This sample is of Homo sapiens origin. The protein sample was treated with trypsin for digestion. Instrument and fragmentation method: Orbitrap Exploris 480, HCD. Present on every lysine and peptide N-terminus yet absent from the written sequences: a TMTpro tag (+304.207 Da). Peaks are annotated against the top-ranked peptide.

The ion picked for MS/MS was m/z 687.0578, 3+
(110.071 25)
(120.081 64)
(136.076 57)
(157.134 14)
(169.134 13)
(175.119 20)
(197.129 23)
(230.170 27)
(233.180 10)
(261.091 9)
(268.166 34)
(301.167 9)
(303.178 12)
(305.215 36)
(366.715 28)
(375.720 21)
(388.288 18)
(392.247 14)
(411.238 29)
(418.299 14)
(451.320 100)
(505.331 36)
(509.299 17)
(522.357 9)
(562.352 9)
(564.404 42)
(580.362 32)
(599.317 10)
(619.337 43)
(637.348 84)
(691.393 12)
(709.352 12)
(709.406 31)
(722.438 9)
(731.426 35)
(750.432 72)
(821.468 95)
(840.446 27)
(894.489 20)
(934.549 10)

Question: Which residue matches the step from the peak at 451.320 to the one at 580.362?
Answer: gap=129.042; residue=glutamate (E); residue mass=129.043

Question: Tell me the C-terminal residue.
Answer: The residue is lysine (K).

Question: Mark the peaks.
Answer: 261.091 [internal ME] | 305.215 [cleaved tag] | 451.320 [y1] | 562.352 [y2-H2O] | 580.362 [y2] | 619.337 [b4-H2O] | 637.348 [b4] | 691.393 [y3-H2O] | 709.406 [y3] | 722.438 [a5] | 750.432 [b5] | 821.468 [b6] | 840.446 [y4] | 934.549 [b7]

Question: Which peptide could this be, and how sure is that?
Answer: GTSSIAITALMEEK (near certain)

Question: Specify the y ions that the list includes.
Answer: y1, y2, y3 and y4.